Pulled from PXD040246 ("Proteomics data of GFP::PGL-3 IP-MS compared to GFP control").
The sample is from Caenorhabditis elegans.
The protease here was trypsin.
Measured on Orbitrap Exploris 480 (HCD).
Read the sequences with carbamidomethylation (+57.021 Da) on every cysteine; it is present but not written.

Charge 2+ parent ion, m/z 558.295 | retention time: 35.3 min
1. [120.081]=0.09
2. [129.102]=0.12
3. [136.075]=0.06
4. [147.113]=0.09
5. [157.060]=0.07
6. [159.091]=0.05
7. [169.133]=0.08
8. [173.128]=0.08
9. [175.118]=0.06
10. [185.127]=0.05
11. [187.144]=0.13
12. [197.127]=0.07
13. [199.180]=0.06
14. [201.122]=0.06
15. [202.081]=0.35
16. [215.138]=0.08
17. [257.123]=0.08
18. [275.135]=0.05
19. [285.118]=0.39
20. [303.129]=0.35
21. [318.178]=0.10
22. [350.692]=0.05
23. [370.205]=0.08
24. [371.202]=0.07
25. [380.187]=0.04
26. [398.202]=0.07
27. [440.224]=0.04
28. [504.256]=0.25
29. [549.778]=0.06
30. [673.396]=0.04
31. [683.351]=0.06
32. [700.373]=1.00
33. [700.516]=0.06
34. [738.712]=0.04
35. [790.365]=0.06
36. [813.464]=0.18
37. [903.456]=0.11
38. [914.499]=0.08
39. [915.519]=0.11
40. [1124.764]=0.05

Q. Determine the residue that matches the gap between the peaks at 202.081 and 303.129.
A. Spacing 101.048 -> threonine (T), residue mass 101.048.

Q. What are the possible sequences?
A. SNTLPVWGNK
Reliability: 0.99
Other contenders: none

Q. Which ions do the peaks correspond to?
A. 147.113 y1, 318.178 y3, 504.256 y4, 700.373 y6, 350.692 y6++, 813.464 y7, 914.499 y8, 202.081 b2, 303.129 b3, 129.102 y1-H2O, 683.351 y6-NH3, 285.118 b3-H2O, 398.202 b4-H2O, 275.135 a3, 549.778 parent-NH3++, 169.133 PV-CO internal, 187.144 TL-CO internal, 197.127 PV internal, 215.138 TL internal, 159.091 W immonium

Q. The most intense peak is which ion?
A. For m/z 700.373, the assignment is y6: the last 6 residues (PVWGNK), charge 1+.

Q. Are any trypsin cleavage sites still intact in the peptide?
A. None were missed.